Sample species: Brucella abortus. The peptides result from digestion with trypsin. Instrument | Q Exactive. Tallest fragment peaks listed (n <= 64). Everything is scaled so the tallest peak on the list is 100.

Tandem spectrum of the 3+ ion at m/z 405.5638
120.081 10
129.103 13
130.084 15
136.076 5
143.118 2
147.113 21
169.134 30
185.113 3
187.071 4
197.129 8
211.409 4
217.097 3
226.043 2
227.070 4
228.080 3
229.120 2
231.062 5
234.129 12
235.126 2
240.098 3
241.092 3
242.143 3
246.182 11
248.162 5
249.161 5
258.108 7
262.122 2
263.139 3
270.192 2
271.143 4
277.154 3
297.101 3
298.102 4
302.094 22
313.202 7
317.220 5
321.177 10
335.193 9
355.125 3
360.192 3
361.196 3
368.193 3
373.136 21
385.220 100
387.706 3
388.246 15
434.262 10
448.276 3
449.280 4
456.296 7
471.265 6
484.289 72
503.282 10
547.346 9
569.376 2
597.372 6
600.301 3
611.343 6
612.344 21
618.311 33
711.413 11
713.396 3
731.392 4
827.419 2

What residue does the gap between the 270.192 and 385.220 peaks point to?
Gap: 115.028 | Match: aspartate (D) | Residue mass: 115.027

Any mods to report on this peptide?
None.

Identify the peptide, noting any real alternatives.
RLDVLDDAAVK - 99%

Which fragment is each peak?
[(129.10, "y1-H2O"), (130.08, "y1-NH3"), (147.11, "y1"), (187.07, "internal DA"), (229.12, "internal LD"), (231.06, "internal DD"), (246.18, "y2"), (258.11, "internal DAA"), (270.19, "b2"), (317.22, "y3"), (368.19, "b3-NH3"), (373.14, "internal DDAA"), (385.22, "b3"), (456.30, "a4"), (484.29, "b4"), (503.28, "y5"), (569.38, "a5"), (597.37, "b5"), (600.30, "y6-H2O"), (618.31, "y6"), (731.39, "y7"), (827.42, "b7")]

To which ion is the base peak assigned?
m/z 385.220 is identified as b3, representing the first 3 residues (RLD), charge 1+.

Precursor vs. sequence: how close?
The theoretical value, m/z 405.5628, yields a relative error of +2.4 ppm.

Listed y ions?
y1, y2, y3, y5, y6 and y7.